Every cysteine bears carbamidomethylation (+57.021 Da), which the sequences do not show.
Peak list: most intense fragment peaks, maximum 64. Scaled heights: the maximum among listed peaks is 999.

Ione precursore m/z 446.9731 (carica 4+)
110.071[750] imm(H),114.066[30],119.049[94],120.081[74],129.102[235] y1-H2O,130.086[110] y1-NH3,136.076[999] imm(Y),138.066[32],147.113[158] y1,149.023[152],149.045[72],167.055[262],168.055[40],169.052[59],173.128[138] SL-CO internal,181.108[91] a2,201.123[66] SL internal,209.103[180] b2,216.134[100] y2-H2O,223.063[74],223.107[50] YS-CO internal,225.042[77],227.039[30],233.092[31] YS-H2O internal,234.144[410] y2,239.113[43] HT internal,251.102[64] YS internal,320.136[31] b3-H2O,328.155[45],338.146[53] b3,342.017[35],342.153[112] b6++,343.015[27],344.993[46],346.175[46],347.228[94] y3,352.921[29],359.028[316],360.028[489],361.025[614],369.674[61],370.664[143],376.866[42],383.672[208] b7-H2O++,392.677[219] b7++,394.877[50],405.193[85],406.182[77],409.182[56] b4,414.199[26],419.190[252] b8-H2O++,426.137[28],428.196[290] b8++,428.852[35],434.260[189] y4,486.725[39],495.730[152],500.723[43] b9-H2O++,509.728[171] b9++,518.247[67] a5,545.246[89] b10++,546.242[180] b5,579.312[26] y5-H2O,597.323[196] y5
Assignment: HAEAHHTAYAVYSLSK
ID confidence: very high
PTMs: none | Monoisotopic mass: 1783.8642 Da | Error: -0.5 ppm | Backbone bonds with an ion: 14 of 15 | Measured neutral mass: 1783.863 Da

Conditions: Source organism: Rattus norvegicus. Sample conditions: method: nanoLC-MS/MS, data-dependent acquisition, label-free. Digestion: trypsin.